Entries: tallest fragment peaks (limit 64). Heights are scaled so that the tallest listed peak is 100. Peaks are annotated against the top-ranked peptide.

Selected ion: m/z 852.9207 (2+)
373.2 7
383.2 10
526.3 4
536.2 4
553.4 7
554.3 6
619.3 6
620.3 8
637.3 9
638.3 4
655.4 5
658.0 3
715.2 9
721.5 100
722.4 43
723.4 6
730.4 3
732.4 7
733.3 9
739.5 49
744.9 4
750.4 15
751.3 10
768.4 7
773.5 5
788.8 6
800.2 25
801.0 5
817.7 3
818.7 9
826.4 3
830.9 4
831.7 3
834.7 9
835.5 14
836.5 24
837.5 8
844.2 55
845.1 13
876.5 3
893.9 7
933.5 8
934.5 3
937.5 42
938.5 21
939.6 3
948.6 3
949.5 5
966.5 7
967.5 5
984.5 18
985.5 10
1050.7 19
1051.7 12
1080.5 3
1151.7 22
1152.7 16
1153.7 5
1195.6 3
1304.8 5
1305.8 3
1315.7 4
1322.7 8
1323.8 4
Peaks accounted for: y3 +HAR = 383.2; y5 +GI = 553.4; y7 +PA = 721.5; y8 +D = 836.5; y9 +T = 937.5; y10 +I = 1050.7; y11 +T = 1151.7; y12++ +Y = 658.0; y13++ +N = 715.2; b4 = 554.3; b5 +T = 655.4; b6 +I = 768.4; b8 +TD = 984.5; b12 = 1322.7; b3-H2O = 373.2; b5-H2O = 637.3; b6-H2O = 750.4; b8-H2O = 966.5; b12-H2O = 1304.8; a4 = 526.3; precursor-H2O++ = 844.2; y7 13C = 722.4; y8 13C = 837.5; y9 13C = 938.5; b8 13C = 985.5; y10 13C = 1051.7; y11 13C = 1152.7; b12 13C = 1323.8
ID: EFNYTITDPAGIHAR
Confidence: 99%
Modified residues: none | Calculated monoisotopic mass: 1703.8267 Da | Matched intensity: 65% | Bond coverage: 9 of 14 | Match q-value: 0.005 | Neutral mass: 1703.827 Da

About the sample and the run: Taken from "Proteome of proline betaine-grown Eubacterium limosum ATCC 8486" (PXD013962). Species sampled: Eubacterium limosum. Conditions of this sample: strain: ATCC 8486; material: cells; medium: defined medium with 50 mM proline betaine; treatment: growth substrate proline betaine. The sample was digested using trypsin. MS instrument: Orbitrap Fusion. Fragments were measured at unit resolution, so match them within 0.5 m/z.